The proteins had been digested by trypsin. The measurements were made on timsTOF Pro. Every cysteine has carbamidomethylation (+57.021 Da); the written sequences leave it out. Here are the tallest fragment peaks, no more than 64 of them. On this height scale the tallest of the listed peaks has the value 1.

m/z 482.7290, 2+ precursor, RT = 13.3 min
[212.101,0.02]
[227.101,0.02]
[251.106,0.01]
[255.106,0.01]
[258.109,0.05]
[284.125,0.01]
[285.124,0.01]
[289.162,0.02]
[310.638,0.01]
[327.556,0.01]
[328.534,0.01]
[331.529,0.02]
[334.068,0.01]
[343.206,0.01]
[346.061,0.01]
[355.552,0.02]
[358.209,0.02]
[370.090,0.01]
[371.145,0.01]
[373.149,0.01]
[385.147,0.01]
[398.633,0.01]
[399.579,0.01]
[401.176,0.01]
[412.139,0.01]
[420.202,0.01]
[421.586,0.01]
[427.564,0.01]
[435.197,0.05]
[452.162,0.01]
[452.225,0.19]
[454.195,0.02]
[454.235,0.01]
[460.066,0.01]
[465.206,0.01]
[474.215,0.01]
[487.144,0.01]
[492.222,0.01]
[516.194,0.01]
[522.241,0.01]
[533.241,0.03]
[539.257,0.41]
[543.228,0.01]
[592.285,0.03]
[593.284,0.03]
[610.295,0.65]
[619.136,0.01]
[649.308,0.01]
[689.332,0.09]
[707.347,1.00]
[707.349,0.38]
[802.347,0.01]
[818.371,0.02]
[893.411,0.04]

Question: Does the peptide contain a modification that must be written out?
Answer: No.

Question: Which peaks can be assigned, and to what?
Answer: 289.162: y2 +NR | 452.225: y3 +Y | 539.257: y4 +S | 610.295: y5 +A | 707.347: y6 +P | 893.411: y8 +GE | 258.109: b3 +AGE | 435.197: y3-17 | 592.285: y5-18 | 689.332: y6-18 | 474.215: precursor-17^2 | 227.101: int EP | 284.125: int GEP

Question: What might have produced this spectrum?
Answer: AGEPASYNR (secure, 99%)

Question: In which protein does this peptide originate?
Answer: TonB-dependent outer membrane receptor (CCNA_01738, A0A0H3C848), residues 419 to 427.